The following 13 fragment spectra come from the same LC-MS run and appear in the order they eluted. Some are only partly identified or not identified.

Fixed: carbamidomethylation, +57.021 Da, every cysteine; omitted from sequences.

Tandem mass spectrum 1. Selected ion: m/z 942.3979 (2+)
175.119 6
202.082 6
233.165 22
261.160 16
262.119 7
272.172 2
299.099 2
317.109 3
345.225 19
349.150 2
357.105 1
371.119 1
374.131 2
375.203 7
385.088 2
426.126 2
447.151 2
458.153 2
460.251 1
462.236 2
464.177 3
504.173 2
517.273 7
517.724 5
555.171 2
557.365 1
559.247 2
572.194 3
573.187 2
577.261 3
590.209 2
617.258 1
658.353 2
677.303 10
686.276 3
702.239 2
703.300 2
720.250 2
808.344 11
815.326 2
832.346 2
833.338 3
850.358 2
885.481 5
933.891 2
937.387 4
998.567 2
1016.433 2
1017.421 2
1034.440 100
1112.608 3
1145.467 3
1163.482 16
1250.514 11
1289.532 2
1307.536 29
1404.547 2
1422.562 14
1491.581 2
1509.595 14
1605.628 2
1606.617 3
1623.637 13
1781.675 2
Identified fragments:
  1034.440 y9
  1307.536 y12
  233.165 a2
  345.225 y3
  1163.482 y10
  261.160 b2
  1509.595 y14
  1422.562 y13
  1623.637 y15
  1250.514 y11
  808.344 y7
  677.303 y6
  262.119 internal-FN
  517.273 y5
  375.203 b3
  202.082 internal-NS
  175.119 y1
  517.724 y9(2+)
  937.387 y8
  317.109 internal-NSD
  577.261 b5
  1606.617 y15-NH3
  1145.467 y10-H2O
  464.177 internal-FNSD
  833.338 b8-NH3
  559.247 b5-H2O
  832.346 b8-H2O
  1289.532 y12-H2O
  462.236 b4
  374.131 internal-NSDG
  299.099 internal-NSD-H2O
  1017.421 y9-NH3
  850.358 b8
  1491.581 y14-H2O
  933.891 precursor-NH3(2+)
  349.150 internal-FNS
  1404.547 y13-H2O
  703.300 b7-H2O
  1605.628 y15-H2O
  1016.433 y9-H2O
  617.258 b6-NH3
  460.251 y4
Sequence: IFNSDGSEPEMCGN[+0.9840]GIR
Chance of being right: 99%

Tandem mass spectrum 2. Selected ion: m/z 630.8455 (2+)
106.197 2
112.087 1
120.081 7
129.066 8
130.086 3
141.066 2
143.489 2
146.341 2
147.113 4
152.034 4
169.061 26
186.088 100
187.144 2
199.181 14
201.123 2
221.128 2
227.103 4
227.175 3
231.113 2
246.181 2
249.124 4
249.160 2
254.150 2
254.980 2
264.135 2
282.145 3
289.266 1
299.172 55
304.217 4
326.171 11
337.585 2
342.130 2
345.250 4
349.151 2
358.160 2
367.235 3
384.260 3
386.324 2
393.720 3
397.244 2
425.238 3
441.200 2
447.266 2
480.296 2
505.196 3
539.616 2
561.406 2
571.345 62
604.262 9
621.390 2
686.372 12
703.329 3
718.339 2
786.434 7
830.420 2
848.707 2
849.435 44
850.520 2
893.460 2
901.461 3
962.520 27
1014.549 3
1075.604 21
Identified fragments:
  186.088 b2
  571.345 y5
  299.172 b3
  849.435 y7
  962.520 y8
  169.061 b2-NH3
  1075.604 y9
  199.181 internal-LI-CO
  686.372 y6
  326.171 internal-PEV
  147.113 y1
  227.103 internal-PE
  345.250 y3
  425.238 internal-PEVV
  282.145 b3-NH3
  227.175 internal-LI
  505.196 internal-YDPE
  130.086 y1-NH3
  246.181 y2
  342.130 internal-DPE
  441.200 internal-DPEV
Sequence: GQLIYDPEVVK
Chance of being right: 99%

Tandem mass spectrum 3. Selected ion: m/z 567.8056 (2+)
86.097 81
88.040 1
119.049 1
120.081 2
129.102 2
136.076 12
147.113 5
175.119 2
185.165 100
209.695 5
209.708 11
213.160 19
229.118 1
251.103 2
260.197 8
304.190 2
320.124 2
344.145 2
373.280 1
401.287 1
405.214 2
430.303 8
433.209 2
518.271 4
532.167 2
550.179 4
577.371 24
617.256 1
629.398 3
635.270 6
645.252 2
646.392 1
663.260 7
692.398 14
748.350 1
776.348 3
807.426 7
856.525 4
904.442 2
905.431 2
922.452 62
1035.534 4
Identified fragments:
  185.165 a2
  86.097 imm. L/I
  922.452 y8
  577.371 y5
  213.160 b2
  692.398 y6
  430.303 y4
  260.197 y2
  807.426 y7
  147.113 y1
  1035.534 y9
  518.271 y9(2+)
  433.209 internal-N[+0.9840]FGI
  129.102 y1-H2O
  904.442 y8-H2O
  320.124 internal-N[+0.9840]FG
  344.145 internal-IN[+0.9840]D
  120.081 imm. F
  905.431 y8-NH3
  373.280 y3
  88.040 imm. D
  229.118 internal-IN[+0.9840]
Sequence: VIN[+0.9840]DN[+0.9840]FGIIK
Chance of being right: 99%

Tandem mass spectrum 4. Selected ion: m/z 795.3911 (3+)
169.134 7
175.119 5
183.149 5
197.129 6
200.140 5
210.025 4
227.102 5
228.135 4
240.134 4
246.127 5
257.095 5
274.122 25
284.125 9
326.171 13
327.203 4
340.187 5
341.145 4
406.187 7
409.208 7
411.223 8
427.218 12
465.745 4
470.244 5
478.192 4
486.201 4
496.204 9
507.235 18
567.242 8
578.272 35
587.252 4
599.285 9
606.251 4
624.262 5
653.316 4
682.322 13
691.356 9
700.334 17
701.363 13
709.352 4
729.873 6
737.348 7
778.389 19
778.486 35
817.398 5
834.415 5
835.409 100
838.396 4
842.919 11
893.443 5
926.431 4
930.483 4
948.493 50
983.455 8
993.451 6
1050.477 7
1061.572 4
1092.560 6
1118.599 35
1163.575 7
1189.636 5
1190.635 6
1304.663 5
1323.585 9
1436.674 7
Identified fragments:
  835.409 y8
  948.493 y9
  1118.599 y11
  578.272 y5
  274.122 b2
  778.389 y7
  507.235 y4
  700.334 b6
  682.322 b6-H2O
  701.363 y14(2+)
  326.171 internal-PVE
  427.218 internal-PVET
  842.919 y17(2+)
  599.285 b5
  691.356 y6
  1323.585 b13
  496.204 internal-PEGPN[+0.9840]
  284.125 internal-PEG
  567.242 internal-PEGPN[+0.9840]A
  983.455 b9
  1436.674 b14
  169.134 internal-PV-CO
  406.187 y3
  1190.635 y12 M+1
  729.873 y15(2+)
  197.129 internal-PV
  1189.636 y12
  175.119 y1
  1304.663 y13
  227.102 internal-PE
  470.244 b4
  817.398 y8-H2O
  246.127 a2
  893.443 y18(2+)
  926.431 b8
  341.145 internal-GPN[+0.9840]A
  486.201 internal-CPVE
  465.745 y9-H2O(2+)
  1061.572 y10
  653.316 internal-PVETPE
  930.483 y9-H2O
Sequence: ICPVETPEGPN[+0.9840]AGLIGSLATCAR
Chance of being right: 98%

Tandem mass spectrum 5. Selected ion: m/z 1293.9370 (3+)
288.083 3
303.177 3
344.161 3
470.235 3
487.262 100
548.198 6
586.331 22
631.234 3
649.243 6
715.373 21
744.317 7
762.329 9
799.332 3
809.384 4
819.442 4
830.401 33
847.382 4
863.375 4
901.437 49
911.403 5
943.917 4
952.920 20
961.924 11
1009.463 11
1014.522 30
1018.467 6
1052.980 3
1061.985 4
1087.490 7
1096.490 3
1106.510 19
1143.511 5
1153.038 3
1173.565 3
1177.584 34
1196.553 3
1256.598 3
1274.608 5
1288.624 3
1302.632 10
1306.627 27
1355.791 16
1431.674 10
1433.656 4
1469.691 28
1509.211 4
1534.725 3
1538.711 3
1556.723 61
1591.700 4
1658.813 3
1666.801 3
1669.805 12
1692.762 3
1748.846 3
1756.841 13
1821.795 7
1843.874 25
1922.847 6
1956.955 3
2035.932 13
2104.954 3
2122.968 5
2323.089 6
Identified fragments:
  487.262 y5
  1556.723 y14
  901.437 y9
  1177.584 y11
  830.401 y8
  1014.522 y10
  1469.691 y13
  1306.627 y12
  1843.874 y17
  586.331 y6
  715.373 y7
  952.920 b17-H2O(2+)
  1106.510 b10
  2035.932 b18
  1756.841 y16
  1669.805 y15
  961.924 b17(2+)
  1009.463 b18-H2O(2+)
  1302.632 b12
  1431.674 b13
  762.329 b7
  1821.795 b16
  744.317 b7-H2O
  548.198 b5
  1018.467 b18(2+)
  1922.847 b17
  649.243 b6
  2323.089 b21
  911.403 b16(2+)
  2122.968 b19
  1591.700 b14
  1061.985 b19(2+)
  863.375 b8
  1052.980 b19-H2O(2+)
  1538.711 y14-H2O
  631.234 b6-H2O
  1692.762 b15
  303.177 y3
  1153.038 b21-H2O(2+)
  1096.490 b20-H2O(2+)
  470.235 y5-NH3
  1288.624 y12-H2O
  1196.553 b22-H2O(2+)
  1956.955 y18
  288.083 b3
  2104.954 b19-H2O
Sequence: N[+0.9840]GDPYTLTSRPVECTETISSISYEYLADEVPSGAR isolated at M+1
Chance of being right: 90%

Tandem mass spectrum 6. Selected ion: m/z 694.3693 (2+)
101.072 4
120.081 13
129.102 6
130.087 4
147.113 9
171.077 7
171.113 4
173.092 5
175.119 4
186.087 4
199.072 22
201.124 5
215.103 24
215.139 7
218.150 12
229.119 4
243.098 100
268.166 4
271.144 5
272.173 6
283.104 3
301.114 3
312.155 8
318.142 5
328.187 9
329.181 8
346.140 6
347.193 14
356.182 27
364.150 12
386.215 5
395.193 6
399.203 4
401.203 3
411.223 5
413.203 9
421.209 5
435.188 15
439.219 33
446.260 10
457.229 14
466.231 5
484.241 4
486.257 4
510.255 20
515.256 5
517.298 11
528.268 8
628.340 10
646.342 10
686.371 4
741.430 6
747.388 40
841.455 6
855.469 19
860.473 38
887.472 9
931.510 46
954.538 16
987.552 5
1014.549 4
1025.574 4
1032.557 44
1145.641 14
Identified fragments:
  243.098 b2
  931.510 y9
  1032.557 y10
  747.388 y7
  860.473 y8
  439.219 b4-H2O
  356.182 b3
  215.103 a2
  510.255 b5-H2O
  1145.641 y11
  347.193 y3
  457.229 b4
  218.150 y2
  517.298 y5
  446.260 y4
  646.342 y6
  147.113 y1
  328.187 a3
  329.181 y3-H2O
  528.268 b5
  215.139 internal-LT
  129.102 y1-H2O
  201.124 y2-NH3
  173.092 internal-TA
  130.087 y1-NH3
  229.119 internal-DL
  171.113 internal-AV
  1014.549 y10-H2O
  401.203 internal-DLTA
Sequence: [+26.0157]-TDLTALTEAVEAK
Chance of being right: 85%
Runners-up: none of these (confidence 15%)

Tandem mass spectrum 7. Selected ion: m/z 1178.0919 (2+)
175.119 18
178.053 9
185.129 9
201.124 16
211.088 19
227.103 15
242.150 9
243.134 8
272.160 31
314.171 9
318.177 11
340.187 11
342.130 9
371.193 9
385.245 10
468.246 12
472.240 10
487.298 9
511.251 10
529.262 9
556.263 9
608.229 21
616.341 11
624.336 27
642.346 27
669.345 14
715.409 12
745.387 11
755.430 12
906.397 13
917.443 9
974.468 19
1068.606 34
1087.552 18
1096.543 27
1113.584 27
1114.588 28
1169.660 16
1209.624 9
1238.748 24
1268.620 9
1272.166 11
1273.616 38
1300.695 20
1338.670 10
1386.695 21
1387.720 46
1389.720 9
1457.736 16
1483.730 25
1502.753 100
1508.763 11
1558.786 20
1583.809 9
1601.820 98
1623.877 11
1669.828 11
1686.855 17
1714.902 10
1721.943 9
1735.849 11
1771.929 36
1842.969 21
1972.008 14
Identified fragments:
  1273.616 y12
  1386.695 y13
  1558.786 y15
  974.468 y9
  1087.552 y10
  1686.855 y16
  1457.736 y14
  669.345 b6
  1669.828 y16-NH3
  318.177 y3
  556.263 b5
  917.443 y8
Sequence: LTDPEIQTALGELGGWS[+27.9949]LQGNK
Chance of being right: 35%
Runners-up: none of these (confidence 65%)

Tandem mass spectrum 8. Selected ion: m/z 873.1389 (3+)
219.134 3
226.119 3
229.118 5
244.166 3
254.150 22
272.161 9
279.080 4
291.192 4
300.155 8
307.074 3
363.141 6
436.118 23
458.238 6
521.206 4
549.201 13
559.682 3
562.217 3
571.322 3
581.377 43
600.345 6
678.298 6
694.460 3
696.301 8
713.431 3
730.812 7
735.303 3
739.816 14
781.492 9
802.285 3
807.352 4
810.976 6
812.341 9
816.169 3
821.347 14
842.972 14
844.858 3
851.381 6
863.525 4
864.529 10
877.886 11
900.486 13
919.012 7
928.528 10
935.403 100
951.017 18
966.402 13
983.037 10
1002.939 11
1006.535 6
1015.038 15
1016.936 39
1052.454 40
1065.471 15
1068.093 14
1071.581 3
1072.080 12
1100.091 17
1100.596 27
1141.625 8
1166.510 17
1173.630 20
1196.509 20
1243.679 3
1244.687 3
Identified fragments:
  581.377 y5
  1100.596 y20(2+) M+1
  254.150 b3-H2O
  1173.630 y21(2+)
  951.017 y17(2+)
  1100.091 y20(2+)
  1015.038 y18(2+)
  842.972 y15(2+)
  1068.093 y20-CH4SO(2+)
  900.486 y16(2+)
  983.037 y18-CH4SO(2+)
  928.528 y8
  864.529 y8-CH4SO
  781.492 y7
  272.161 b3
  1141.625 y21-CH4SO(2+)
  919.012 y17-CH4SO(2+)
  458.238 b5-H2O
  810.976 y15-CH4SO(2+)
  1006.535 y18-NH3(2+)
  291.192 y5(2+)
  694.460 y6
  1071.581 y19(2+)
  571.322 b6-H2O
  244.166 a3
Sequence: GTIFGLQTN[+0.9840]GRTESILM[+15.9949]SLPPLVR
Chance of being right: 90%

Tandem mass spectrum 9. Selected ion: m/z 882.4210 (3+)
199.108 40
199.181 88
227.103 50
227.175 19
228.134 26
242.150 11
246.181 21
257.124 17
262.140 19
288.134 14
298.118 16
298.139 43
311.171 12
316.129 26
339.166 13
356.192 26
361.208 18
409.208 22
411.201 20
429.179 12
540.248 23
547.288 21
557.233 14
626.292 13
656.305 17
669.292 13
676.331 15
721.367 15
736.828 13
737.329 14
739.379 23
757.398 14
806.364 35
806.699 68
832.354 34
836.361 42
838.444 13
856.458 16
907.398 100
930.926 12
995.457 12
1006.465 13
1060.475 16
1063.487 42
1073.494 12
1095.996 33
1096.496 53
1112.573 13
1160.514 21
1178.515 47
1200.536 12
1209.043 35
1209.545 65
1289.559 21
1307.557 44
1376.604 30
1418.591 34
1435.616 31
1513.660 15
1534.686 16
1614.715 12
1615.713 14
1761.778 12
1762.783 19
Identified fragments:
  199.181 a2
  806.699 y20(3+) M+1
  1209.545 y20(2+) M+1
  1096.496 y18(2+) M+1
  298.139 internal-PEA
  1209.043 y20(2+)
  806.364 y20(3+)
  832.354 y6
  1095.996 y18(2+)
  1376.604 y11
  540.248 y4
  409.208 y3
  1160.514 y19(2+)
  1762.783 y14 M+1
  262.140 y2
  227.175 b2
  656.305 internal-PEAMQV
  1060.475 y17(2+)
  1513.660 y12
  1615.713 y13 M+1
  1112.573 b10-H2O
  669.292 y5
  1614.715 y13
  1073.494 y8
  1200.536 y20-NH3(2+)
  1761.778 y14
  930.926 y15(2+)
  429.179 internal-PEAM
Sequence: LIPEAMQVFTHSTDQIYEMFDK isolated at M+2
Chance of being right: 99%

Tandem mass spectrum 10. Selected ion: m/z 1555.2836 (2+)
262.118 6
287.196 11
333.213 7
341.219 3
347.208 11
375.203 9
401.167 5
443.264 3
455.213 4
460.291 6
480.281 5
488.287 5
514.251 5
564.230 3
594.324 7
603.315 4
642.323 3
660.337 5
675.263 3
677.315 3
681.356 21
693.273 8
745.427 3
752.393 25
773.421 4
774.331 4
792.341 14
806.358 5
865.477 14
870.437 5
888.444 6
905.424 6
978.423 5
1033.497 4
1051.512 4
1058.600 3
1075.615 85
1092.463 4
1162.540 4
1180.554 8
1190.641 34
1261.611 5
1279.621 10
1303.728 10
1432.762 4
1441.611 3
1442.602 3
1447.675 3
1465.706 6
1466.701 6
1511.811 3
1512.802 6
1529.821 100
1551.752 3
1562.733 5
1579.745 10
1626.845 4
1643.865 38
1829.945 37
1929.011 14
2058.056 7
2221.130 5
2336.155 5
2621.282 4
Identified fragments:
  1529.821 y14
  1075.615 y10
  1643.865 y15
  1829.945 y16
  1190.641 y11
  752.393 y7
  681.356 y6
  865.477 y8
  1929.011 y17
  347.208 a4
  1579.745 b14
  1279.621 b12
  1303.728 y12
  375.203 b4
  1180.554 b11
  594.324 y5
  333.213 y3
  2058.056 y18
  460.291 a5
  1466.701 b13 M+1
  1465.706 b13
  262.118 b3
  888.444 b9
  1512.802 y14-NH3
  480.281 y4
  2221.130 y19
  1261.611 b12-H2O
  2336.155 y20
  660.337 b7
  488.287 b5
  401.167 internal-N[+0.9840]GLD
  870.437 b9-H2O
  1626.845 y15-NH3
  1051.512 b10
  455.213 internal-PEID
  2621.282 y23
  773.421 b8
  1033.497 b10-H2O
  1432.762 y13
  603.315 b6
  1162.540 b11-H2O
  642.323 b7-H2O
  341.219 internal-GGIL
  1551.752 a14
  1511.811 y14-H2O
  745.427 a8
Sequence: FGGILN[+0.9840]GLDYEVWNPEIDPLLASNFSVK isolated at M+1
Chance of being right: 90%

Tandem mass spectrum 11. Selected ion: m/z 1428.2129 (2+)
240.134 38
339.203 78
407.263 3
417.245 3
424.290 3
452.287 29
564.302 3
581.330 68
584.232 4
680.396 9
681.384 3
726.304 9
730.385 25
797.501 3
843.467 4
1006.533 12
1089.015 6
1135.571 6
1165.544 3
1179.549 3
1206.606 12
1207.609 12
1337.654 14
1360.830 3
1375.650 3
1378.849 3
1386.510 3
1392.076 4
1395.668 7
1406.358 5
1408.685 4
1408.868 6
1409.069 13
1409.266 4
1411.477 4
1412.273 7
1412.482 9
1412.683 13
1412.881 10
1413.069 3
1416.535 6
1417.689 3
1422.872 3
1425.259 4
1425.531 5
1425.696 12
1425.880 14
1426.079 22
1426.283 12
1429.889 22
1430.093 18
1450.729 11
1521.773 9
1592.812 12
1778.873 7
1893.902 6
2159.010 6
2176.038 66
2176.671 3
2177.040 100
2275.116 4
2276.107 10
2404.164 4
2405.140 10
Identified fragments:
  2177.040 y20 M+1
  339.203 b3
  581.330 b5
  2176.038 y20
  240.134 b2
  452.287 b4
  730.385 y6
  1337.654 y11
  1207.609 y10 M+1
  1592.812 y14
  1006.533 y8
  1206.606 y10
  1450.729 y12
  2276.107 y21 M+1
  680.396 b6
  1521.773 y13
  1778.873 y16
  1135.571 y9
  1893.902 y17
  2159.010 y20-NH3
  2275.116 y21
  843.467 y7
  2404.164 y22
  584.232 internal-PNADAD
  564.302 b5-NH3
  417.245 y3
  424.290 a4
Sequence: [+26.0157]-VNVIEVPNADADAALMAEYIGQQLER
Chance of being right: 90%

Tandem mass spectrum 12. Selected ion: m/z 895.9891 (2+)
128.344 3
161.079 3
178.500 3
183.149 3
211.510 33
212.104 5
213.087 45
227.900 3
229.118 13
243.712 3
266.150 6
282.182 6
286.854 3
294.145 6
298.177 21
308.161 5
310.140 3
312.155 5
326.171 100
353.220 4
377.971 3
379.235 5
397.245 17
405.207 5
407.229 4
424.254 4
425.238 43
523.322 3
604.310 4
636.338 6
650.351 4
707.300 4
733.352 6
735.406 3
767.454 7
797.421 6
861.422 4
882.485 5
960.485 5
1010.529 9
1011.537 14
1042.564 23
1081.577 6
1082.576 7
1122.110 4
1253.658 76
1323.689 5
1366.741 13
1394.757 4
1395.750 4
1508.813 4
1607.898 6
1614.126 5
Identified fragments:
  326.171 b3
  1253.658 y10
  213.087 b2
  425.238 b4
  1042.564 y8
  298.177 a3
  397.245 a4
  1366.741 y11
  229.118 internal-VE
  733.352 y5
  308.161 b3-H2O
  212.104 internal-PN
  424.254 internal-VLPN
  650.351 internal-PNPLVE
  604.310 y4
  407.229 b4-H2O
Sequence: [+26.0157]-EGLVLPNPLVEFYFK
Chance of being right: 90%

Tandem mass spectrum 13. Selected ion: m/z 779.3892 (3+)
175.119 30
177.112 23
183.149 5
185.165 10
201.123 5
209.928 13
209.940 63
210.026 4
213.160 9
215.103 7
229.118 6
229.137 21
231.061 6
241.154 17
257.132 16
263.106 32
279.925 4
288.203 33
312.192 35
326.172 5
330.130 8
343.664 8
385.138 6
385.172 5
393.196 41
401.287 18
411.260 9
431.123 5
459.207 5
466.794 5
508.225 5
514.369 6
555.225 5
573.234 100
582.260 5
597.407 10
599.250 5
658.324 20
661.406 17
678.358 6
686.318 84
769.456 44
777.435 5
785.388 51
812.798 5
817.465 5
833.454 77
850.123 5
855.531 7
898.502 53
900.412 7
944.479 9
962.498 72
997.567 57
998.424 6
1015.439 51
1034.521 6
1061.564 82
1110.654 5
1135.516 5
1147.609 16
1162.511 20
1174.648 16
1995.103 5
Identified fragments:
  573.234 b5
  686.318 b6
  1061.564 y9
  833.454 y7
  962.498 y8
  997.567 y9-CH4SO
  898.502 y8-CH4SO
  1015.439 b9
  785.388 b7
  769.456 y7-CH4SO
  288.203 y2
  175.119 y1
  229.137 a2
  658.324 a6
  1162.511 b10
  401.287 y3
  661.406 y5
  257.132 b2
  1174.648 y10
  185.165 internal-LV-CO
  597.407 y5-CH4SO
  213.160 internal-LV
  944.479 y8-H2O
  330.130 internal-VDD
  900.412 b8
  215.103 internal-VD
  229.118 internal-DL
  231.061 internal-DD
  514.369 y4
  555.225 b5-H2O
  1110.654 y10-CH4SO
  201.123 internal-DL-CO
Sequence: [+26.0157]-VMSNDLVDDFIVEGDM[+15.9949]LILR
Chance of being right: 80%
Runners-up: none of these (confidence 20%)

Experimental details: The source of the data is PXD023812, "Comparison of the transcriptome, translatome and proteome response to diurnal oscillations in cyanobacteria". The sample is from Synechocystis sp. PCC 6803 substr. GT-I. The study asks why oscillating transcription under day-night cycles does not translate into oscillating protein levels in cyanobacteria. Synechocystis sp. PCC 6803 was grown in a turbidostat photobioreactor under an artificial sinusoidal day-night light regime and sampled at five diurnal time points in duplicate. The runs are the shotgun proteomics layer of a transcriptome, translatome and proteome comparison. Bead-beating lysis in 8 M urea/TEAB, DTT/CAA reduction-alkylation, Lys-C then trypsin digestion, C18 Sep-Pak cleanup; nanoLC on 50 cm C18 column, 90 min gradient, Q Exactive HF data-dependent Top 8 acquisition. Sample conditions: strain: PCC 6803 substrain GT-I; material: cells; medium: BG-11; setting: turbidostat photobioreactor, artificial day-night light regime, 7% CO2. Enzyme: trypsin. MS2 spectra: HCD, acquired on Q Exactive HF.